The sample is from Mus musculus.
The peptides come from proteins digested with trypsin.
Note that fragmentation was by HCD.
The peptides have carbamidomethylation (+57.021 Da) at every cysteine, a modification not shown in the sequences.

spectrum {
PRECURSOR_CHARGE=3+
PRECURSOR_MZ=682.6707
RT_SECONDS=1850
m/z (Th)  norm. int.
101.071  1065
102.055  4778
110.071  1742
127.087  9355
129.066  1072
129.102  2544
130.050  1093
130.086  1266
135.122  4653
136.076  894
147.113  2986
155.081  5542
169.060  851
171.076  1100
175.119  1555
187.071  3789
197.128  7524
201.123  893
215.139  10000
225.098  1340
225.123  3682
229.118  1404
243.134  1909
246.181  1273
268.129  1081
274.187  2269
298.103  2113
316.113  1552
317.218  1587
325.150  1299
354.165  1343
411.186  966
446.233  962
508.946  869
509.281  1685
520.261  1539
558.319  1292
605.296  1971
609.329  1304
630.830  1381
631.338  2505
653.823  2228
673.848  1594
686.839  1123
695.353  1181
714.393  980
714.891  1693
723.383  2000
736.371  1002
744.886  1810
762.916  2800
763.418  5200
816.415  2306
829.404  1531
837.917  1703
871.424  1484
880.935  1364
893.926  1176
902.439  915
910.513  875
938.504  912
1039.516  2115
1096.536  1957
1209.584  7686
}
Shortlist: {"ELEGEVESEQKR(cit)NAEAVK": 0.80}
Explained peaks: 101.071 is immonium Q, 102.055 is a1, 129.102 is y1-H2O, 130.086 is y1-NH3, 147.113 is y1, 215.139 is a2, 225.123 is b2-H2O, 243.134 is b2, 246.181 is y2, 298.103 is int. EGE-H2O, 316.113 is int. EGE, 317.218 is y3, 354.165 is b3-H2O, 411.186 is b4-H2O, 630.830 is y11²⁺, 631.338 is y6, 686.839 is y12-NH3²⁺, 695.353 is y12²⁺, 736.371 is y13-NH3²⁺, 744.886 is y13²⁺, 829.404 is y15-NH3²⁺, 837.917 is y15²⁺, 893.926 is y16-NH3²⁺, 902.439 is y16²⁺